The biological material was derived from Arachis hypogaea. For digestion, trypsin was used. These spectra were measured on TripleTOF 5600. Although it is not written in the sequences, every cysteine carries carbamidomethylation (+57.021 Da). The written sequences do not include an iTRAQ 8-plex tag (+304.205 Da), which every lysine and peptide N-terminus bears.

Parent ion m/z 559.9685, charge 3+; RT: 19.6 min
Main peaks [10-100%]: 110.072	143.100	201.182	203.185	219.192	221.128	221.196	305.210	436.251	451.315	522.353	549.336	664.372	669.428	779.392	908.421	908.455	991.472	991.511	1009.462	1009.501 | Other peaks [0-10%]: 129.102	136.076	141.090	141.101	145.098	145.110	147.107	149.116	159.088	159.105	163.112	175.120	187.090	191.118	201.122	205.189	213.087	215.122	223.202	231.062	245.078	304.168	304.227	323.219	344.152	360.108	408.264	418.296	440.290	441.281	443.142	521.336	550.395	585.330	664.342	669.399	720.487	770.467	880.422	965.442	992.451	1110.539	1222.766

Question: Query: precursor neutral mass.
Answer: 1676.884 Da. Working: subtract the proton mass 1.00728 from the m/z, then multiply by 3.

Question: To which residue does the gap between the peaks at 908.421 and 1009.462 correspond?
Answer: Peak-to-peak difference 101.041; matches threonine (T), residue mass 101.048.

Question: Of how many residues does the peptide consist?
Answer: Residue count: 9.

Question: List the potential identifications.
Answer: MLN[Deamidated]DETFAK
Estimated confidence: 0.99

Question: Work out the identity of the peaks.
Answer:
231.062,internal N[Deamidated]D
245.078,internal DE
305.210,tag ion
408.264,a1
436.251,b1
451.315,y1
521.336,a2
522.353,y2
549.336,b2
664.372,b3
669.428,y3
770.467,y4
779.392,b4
908.421,b5
991.472,b6-H2O
992.451,b6-NH3
1009.462,b6

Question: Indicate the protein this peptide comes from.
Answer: D-3-phosphoglycerate dehydrogenase (Ahy_B09g099960, A0A444XV99), residues 267 to 275; it is shared, with other genes numbering 1.